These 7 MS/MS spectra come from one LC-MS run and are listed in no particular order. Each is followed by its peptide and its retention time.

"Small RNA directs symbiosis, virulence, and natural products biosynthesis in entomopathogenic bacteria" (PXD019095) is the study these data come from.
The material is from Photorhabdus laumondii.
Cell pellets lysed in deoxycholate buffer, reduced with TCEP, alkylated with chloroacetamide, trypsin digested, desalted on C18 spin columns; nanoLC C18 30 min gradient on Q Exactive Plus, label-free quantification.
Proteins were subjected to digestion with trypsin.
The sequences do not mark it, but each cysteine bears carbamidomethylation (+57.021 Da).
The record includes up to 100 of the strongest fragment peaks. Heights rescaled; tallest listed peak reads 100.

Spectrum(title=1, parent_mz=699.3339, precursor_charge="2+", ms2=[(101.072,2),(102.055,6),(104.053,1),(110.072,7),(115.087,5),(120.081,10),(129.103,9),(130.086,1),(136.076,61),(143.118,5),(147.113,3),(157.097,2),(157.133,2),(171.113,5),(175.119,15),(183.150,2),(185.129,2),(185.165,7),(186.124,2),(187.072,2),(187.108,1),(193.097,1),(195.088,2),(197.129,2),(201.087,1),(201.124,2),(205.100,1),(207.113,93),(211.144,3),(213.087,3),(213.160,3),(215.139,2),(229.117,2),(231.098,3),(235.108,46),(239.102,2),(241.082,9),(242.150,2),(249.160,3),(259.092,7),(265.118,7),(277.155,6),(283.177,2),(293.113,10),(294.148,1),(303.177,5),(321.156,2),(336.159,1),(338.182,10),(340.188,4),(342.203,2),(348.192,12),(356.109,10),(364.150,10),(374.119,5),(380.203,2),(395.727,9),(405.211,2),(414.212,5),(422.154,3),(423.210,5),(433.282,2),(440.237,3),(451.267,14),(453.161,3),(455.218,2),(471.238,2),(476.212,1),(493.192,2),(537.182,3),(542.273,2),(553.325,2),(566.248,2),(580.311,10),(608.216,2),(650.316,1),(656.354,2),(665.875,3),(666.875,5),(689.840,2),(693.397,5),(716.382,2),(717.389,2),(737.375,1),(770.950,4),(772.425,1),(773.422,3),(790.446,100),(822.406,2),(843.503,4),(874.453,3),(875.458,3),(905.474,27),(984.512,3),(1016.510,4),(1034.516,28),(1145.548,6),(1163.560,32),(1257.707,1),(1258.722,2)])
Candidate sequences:
  AYEEDPLELYR (confidence 99%)
Fragment annotation: 175.119 is y1 +R, 338.182 is y2 +Y, 451.267 is y3 +L, 580.311 is y4 +E, 693.397 is y5 +L, 790.446 is y6 +P, 395.727 is y6++, 905.474 is y7 +D, 1034.516 is y8 +E, 1163.560 is y9 +E, 235.108 is b2 +AY, 364.150 is b3 +E, 493.192 is b4 +E, 608.216 is b5 +D, 321.156 is y2-NH3, 773.422 is y6-NH3, 1016.510 is y8-H2O, 1145.548 is y9-H2O, 207.113 is a2, 336.159 is a3, 183.150 is PL-CO internal, 211.144 is PL internal, 213.087 is DP internal, 231.098 is EE-CO internal, 241.082 is EE-H2O internal, 249.160 is LY-CO internal, 259.092 is EE internal, 265.118 is YE-CO internal, 277.155 is LY internal, 293.113 is YE internal, 340.188 is PLE internal, 356.109 is EED-H2O internal, 374.119 is EED internal, 422.154 is YEE internal, 455.218 is EDPL internal, 537.182 is YEED internal, 102.055 is imm(E), 136.076 is imm(Y)
RT (min): 45.3

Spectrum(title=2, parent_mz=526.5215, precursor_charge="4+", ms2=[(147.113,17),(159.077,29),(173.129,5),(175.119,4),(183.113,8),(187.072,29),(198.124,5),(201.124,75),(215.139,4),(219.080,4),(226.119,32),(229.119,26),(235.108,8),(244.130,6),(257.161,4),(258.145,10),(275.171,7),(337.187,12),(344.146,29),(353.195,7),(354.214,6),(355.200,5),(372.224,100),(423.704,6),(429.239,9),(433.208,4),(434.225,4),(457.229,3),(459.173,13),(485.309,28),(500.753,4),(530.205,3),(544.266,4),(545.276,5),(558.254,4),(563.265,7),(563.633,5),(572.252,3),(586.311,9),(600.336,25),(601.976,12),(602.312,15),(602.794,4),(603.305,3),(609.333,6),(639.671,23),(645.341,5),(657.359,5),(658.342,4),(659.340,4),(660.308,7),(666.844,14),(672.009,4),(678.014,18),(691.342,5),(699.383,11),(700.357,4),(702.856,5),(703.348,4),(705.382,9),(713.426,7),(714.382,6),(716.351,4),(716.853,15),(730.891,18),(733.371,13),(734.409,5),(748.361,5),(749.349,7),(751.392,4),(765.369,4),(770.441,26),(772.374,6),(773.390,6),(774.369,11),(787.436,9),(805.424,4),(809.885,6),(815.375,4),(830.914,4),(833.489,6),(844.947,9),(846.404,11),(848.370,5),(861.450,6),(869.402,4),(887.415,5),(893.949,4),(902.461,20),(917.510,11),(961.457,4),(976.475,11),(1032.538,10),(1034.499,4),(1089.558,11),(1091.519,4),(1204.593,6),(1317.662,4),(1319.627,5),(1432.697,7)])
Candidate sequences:
  ADLDDIKDGKDFGIDIPQK (confidence 99%)
Fragment annotation: 147.113 is y1 +K, 275.171 is y2 +Q, 372.224 is y3 +P, 485.309 is y4 +I, 600.336 is y5 +D, 713.426 is y6 +I, 770.441 is y7 +G, 917.510 is y8 +F, 1032.538 is y9 +D, 609.333 is y11++ +GK, 666.844 is y12++ +D, 730.891 is y13++ +K, 787.436 is y14++ +I, 844.947 is y15++ +D, 563.633 is y15+++, 902.461 is y16++ +D, 601.976 is y16+++, 639.671 is y17+++ +L, 678.014 is y18+++ +D, 187.072 is b2 +AD, 530.205 is b5 +LDD, 809.885 is b15++, 257.161 is y2-H2O, 258.145 is y2-NH3, 354.214 is y3-H2O, 355.200 is y3-NH3, 893.949 is y16-NH3++, 159.077 is a2, 198.124 is PQ-CO internal, 201.124 is DL-CO internal, 226.119 is PQ internal, 229.119 is DL internal, 244.130 is KD internal, 344.146 is DLD internal, 433.208 is DFGI internal, 457.229 is LDDI internal, 459.173 is DLDD internal, 602.312 is y16+++ isotope
RT (min): 42.7

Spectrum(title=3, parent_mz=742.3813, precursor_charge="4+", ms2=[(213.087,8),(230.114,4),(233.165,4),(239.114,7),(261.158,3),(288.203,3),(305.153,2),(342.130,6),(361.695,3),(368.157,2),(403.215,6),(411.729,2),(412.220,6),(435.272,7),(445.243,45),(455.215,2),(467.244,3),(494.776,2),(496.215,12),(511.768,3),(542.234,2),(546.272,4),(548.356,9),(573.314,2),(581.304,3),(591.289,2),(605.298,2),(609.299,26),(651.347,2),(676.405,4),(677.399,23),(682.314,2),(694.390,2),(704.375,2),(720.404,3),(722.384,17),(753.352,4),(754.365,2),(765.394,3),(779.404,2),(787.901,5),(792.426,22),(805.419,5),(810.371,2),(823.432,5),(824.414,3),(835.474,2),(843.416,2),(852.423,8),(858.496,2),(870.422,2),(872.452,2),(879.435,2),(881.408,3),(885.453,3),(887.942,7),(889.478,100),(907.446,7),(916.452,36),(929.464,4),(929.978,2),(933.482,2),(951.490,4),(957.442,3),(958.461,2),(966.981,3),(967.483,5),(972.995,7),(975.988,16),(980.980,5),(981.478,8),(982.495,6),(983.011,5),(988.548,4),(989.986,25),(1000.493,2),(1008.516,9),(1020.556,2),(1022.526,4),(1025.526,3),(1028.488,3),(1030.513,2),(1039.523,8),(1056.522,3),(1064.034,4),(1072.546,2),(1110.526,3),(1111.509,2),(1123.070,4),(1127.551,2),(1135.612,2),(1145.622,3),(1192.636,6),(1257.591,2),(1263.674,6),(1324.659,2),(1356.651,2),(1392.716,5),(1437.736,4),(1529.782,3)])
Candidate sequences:
  HTEQLLTQASSQLHEAGFVPDELFIR (confidence 99%)
Fragment annotation: 288.203 is y2 +IR, 435.272 is y3 +F, 548.356 is y4 +L, 677.399 is y5 +E, 792.426 is y6 +D, 889.478 is y7 +P, 445.243 is y7++, 988.548 is y8 +V, 494.776 is y8++, 1135.612 is y9 +F, 1192.636 is y10 +G, 1263.674 is y11 +A, 1392.716 is y12 +E, 1529.782 is y13 +H, 765.394 is y13++, 972.995 is y17++, 1008.516 is y18++ +A, 1072.546 is y19++ +Q, 1123.070 is y20++ +T, 239.114 is b2 +HT, 368.157 is b3 +E, 496.215 is b4 +Q, 609.299 is b5 +L, 305.153 is b5++, 722.384 is b6 +L, 361.695 is b6++, 823.432 is b7 +T, 412.220 is b7++, 951.490 is b8 +Q, 1022.526 is b9 +A, 511.768 is b9++, 1324.659 is b12 +SSQ, 1437.736 is b13 +L, 787.901 is b14++ +H, 852.423 is b15++ +E, 887.942 is b16++ +A, 916.452 is b17++ +G, 989.986 is b18++ +F, 1039.523 is b19++ +V, 872.452 is y7-NH3, 1064.034 is y19-NH3++, 591.289 is b5-H2O, 704.375 is b6-H2O, 805.419 is b7-H2O, 403.215 is b7-H2O++, 933.482 is b8-H2O, 467.244 is b8-H2O++, 843.416 is b15-H2O++, 879.435 is b16-NH3++, 907.446 is b17-H2O++, 980.980 is b18-H2O++, 981.478 is b18-NH3++, 1030.513 is b19-H2O++, 581.304 is a5, 694.390 is a6, 213.087 is PD internal, 230.114 is TQ internal, 233.165 is LF-CO internal, 261.158 is LF internal, 342.130 is PDE internal, 455.215 is PDEL internal
RT (min): 63.4

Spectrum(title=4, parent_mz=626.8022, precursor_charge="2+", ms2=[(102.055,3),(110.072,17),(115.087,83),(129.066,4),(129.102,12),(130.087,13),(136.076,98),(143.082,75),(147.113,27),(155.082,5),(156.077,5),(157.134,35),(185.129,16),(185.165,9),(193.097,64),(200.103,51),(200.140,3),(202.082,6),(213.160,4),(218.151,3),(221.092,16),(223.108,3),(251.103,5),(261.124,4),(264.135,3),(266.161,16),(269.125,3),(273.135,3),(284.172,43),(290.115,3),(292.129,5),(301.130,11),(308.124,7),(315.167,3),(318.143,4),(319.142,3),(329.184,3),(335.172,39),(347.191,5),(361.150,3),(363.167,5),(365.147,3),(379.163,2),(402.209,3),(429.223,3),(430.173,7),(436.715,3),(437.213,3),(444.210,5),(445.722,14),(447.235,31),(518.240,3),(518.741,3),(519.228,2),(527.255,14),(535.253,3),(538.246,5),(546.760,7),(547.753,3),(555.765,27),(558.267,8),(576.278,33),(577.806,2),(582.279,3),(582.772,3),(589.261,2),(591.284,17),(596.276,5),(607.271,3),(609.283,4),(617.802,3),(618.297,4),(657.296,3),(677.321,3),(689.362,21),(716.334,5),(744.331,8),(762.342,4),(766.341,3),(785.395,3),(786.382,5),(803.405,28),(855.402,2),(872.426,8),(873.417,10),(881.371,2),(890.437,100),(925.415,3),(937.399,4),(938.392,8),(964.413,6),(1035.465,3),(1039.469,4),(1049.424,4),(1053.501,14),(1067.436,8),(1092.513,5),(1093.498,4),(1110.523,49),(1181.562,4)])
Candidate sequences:
  AAGYSNIEYHK (confidence 99%)
Fragment annotation: 147.113 is y1 +K, 284.172 is y2 +H, 447.235 is y3 +Y, 576.278 is y4 +E, 689.362 is y5 +I, 803.405 is y6 +N, 402.209 is y6++, 890.437 is y7 +S, 445.722 is y7++, 1053.501 is y8 +Y, 527.255 is y8++, 1110.523 is y9 +G, 555.765 is y9++, 1181.562 is y10 +A, 591.284 is y10++, 143.082 is b2 +AA, 200.103 is b3 +G, 363.167 is b4 +Y, 677.321 is b7 +SNI, 129.102 is y1-H2O, 130.087 is y1-NH3, 266.161 is y2-H2O, 429.223 is y3-H2O, 558.267 is y4-H2O, 785.395 is y6-H2O, 786.382 is y6-NH3, 872.426 is y7-H2O, 873.417 is y7-NH3, 436.715 is y7-H2O++, 437.213 is y7-NH3++, 518.741 is y8-NH3++, 1092.513 is y9-H2O, 1093.498 is y9-NH3, 546.760 is y9-H2O++, 582.279 is y10-H2O++, 582.772 is y10-NH3++, 115.087 is a2, 335.172 is a4, 617.802 is p-H2O++, 129.066 is AG internal, 193.097 is GY-CO internal, 202.082 is SN internal, 221.092 is GY internal, 223.108 is YS-CO internal, 251.103 is YS internal, 273.135 is YH-CO internal, 290.115 is GYS-H2O internal, 292.129 is AGY internal, 301.130 is YH internal, 308.124 is GYS internal, 315.167 is SNI internal, 365.147 is YSN internal, 379.163 is AGYS internal, 430.173 is EYH internal, 444.210 is SNIE internal, 102.055 is imm(E), 110.072 is imm(H), 136.076 is imm(Y)
RT (min): 16.9

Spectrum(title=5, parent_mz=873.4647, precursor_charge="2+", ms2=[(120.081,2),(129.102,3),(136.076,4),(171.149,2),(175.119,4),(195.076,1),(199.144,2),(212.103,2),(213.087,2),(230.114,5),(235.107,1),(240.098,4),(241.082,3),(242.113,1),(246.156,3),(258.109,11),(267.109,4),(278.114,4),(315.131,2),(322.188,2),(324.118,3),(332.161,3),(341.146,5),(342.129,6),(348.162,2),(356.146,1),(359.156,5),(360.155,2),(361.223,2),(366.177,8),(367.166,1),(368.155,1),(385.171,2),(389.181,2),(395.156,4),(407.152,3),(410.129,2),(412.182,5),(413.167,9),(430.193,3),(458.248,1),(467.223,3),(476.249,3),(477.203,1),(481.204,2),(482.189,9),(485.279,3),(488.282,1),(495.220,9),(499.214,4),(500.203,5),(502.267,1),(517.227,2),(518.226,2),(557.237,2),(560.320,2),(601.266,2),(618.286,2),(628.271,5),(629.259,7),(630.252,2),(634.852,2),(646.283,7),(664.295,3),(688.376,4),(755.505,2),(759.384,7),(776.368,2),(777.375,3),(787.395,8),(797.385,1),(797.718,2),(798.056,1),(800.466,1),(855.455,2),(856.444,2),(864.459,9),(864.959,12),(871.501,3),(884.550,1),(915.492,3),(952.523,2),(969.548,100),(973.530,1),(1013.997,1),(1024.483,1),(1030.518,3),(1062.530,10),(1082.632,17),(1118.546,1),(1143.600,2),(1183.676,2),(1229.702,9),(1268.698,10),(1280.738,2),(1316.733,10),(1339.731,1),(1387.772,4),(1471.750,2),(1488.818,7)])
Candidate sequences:
  QETASFIPLAQTNVAR (confidence 99%)
Fragment annotation: 175.119 is y1 +R, 246.156 is y2 +A, 560.320 is y5 +TNV, 688.376 is y6 +Q, 969.548 is y9 +PLA, 485.279 is y9++, 1082.632 is y10 +I, 1229.702 is y11 +F, 1316.733 is y12 +S, 1387.772 is y13 +A, 1488.818 is y14 +T, 258.109 is b2 +QE, 359.156 is b3 +T, 430.193 is b4 +A, 517.227 is b5 +S, 664.295 is b6 +F, 777.375 is b7 +I, 952.523 is y9-NH3, 240.098 is b2-H2O, 241.082 is b2-NH3, 341.146 is b3-H2O, 342.129 is b3-NH3, 412.182 is b4-H2O, 413.167 is b4-NH3, 499.214 is b5-H2O, 500.203 is b5-NH3, 646.283 is b6-H2O, 230.114 is a2, 864.459 is p-H2O++, 235.107 is SF internal, 120.081 is imm(F), 360.155 is b3 isotope, 864.959 is p-H2O++ isotope
RT (min): 48.0

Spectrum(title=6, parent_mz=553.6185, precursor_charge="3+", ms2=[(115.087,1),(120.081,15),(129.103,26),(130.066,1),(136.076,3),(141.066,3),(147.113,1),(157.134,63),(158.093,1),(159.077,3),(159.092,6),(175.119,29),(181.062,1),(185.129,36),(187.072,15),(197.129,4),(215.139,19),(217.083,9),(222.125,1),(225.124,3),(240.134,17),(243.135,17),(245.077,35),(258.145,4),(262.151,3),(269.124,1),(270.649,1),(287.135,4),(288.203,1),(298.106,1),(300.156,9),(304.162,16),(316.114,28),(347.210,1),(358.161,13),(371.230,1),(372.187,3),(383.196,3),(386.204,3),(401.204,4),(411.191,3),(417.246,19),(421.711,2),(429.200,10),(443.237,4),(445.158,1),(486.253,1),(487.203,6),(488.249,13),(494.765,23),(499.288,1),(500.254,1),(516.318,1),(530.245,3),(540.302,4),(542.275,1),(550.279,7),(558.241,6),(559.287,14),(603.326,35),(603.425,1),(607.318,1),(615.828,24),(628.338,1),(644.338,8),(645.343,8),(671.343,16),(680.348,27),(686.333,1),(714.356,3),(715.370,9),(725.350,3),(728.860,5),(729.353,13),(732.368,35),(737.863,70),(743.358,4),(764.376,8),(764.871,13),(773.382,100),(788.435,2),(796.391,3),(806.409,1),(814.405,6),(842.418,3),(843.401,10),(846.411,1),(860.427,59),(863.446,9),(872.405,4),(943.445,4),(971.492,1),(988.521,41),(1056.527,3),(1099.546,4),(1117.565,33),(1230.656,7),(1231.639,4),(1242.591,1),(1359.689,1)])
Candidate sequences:
  IADELEKQEWIER (confidence 99%)
Fragment annotation: 175.119 is y1 +R, 304.162 is y2 +E, 417.246 is y3 +I, 603.326 is y4 +W, 732.368 is y5 +E, 860.427 is y6 +Q, 988.521 is y7 +K, 494.765 is y7++, 1117.565 is y8 +E, 559.287 is y8++, 1230.656 is y9 +L, 615.828 is y9++, 1359.689 is y10 +E, 680.348 is y10++, 737.863 is y11++ +D, 773.382 is y12++ +A, 185.129 is b2 +IA, 300.156 is b3 +D, 429.200 is b4 +E, 1056.527 is b9, 1242.591 is b10 +W, 158.093 is y1-NH3, 287.135 is y2-NH3, 714.356 is y5-H2O, 842.418 is y6-H2O, 843.401 is y6-NH3, 421.711 is y6-H2O++, 971.492 is y7-NH3, 486.253 is y7-NH3++, 1099.546 is y8-H2O, 550.279 is y8-H2O++, 607.318 is y9-NH3++, 728.860 is y11-H2O++, 729.353 is y11-NH3++, 764.376 is y12-H2O++, 764.871 is y12-NH3++, 411.191 is b4-H2O, 157.134 is a2, 401.204 is a4, 159.077 is AD-CO internal, 187.072 is AD internal, 215.139 is EL-CO internal, 217.083 is DE-CO internal, 225.124 is EL-H2O internal, 240.134 is EK-H2O internal, 243.135 is EL internal, 245.077 is DE internal, 258.145 is EK internal, 298.106 is ADE-H2O internal, 316.114 is ADE internal, 358.161 is DEL internal, 371.230 is LEK internal, 386.204 is EKQ internal, 487.203 is DELE internal, 499.288 is LEKQ internal, 159.092 is imm(W), 1231.639 is y9 isotope
RT (min): 34.7

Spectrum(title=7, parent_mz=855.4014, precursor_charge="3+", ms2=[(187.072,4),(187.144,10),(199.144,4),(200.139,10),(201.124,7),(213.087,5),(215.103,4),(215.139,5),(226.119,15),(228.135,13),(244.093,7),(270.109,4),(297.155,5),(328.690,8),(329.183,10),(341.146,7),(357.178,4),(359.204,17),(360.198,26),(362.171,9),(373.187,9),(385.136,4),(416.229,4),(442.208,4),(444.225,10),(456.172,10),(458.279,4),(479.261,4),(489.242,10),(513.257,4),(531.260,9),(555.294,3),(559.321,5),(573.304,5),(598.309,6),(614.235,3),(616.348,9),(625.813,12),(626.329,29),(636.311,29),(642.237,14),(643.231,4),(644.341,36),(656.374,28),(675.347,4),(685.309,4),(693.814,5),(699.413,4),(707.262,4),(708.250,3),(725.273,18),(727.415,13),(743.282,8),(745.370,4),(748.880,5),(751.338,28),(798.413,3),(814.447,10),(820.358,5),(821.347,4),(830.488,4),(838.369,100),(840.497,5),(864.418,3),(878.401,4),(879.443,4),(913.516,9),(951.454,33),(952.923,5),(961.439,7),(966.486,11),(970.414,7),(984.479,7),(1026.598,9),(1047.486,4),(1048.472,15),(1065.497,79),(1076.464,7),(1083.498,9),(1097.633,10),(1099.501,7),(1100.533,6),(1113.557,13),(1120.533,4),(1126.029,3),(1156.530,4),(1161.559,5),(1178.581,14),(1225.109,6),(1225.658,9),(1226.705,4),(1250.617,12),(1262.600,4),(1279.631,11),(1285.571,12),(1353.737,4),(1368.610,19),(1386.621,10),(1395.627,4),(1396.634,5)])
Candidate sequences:
  APQFSLPDQDGETINLSDFEGQR (confidence 99%)
Fragment annotation: 360.198 is y3 +GQR, 489.242 is y4 +E, 636.311 is y5 +F, 751.338 is y6 +D, 838.369 is y7 +S, 951.454 is y8 +L, 1065.497 is y9 +N, 1178.581 is y10 +I, 1279.631 is y11 +T, 297.155 is b3 +APQ, 444.225 is b4 +F, 531.260 is b5 +S, 644.341 is b6 +L, 984.479 is b9 +PDQ, 1099.501 is b10 +D, 1156.530 is b11 +G, 1285.571 is b12 +E, 1386.621 is b13 +T, 820.358 is y7-H2O, 821.347 is y7-NH3, 1047.486 is y9-H2O, 1048.472 is y9-NH3, 1161.559 is y10-NH3, 1262.600 is y11-NH3, 626.329 is b6-H2O, 1368.610 is b13-H2O, 416.229 is a4, 616.348 is a6, 187.072 is GE internal, 187.144 is TI-CO internal, 200.139 is IN-CO internal, 201.124 is SL internal, 213.087 is PD internal, 215.139 is TI internal, 226.119 is PQ internal, 228.135 is IN internal, 244.093 is DQ internal, 329.183 is TIN internal, 341.146 is PDQ internal, 373.187 is PQF internal, 456.172 is PDQD internal, 573.304 is PQFSL internal, 642.237 is PDQDGE internal, 643.231 is PDQDGE internal isotope
RT (min): 61.2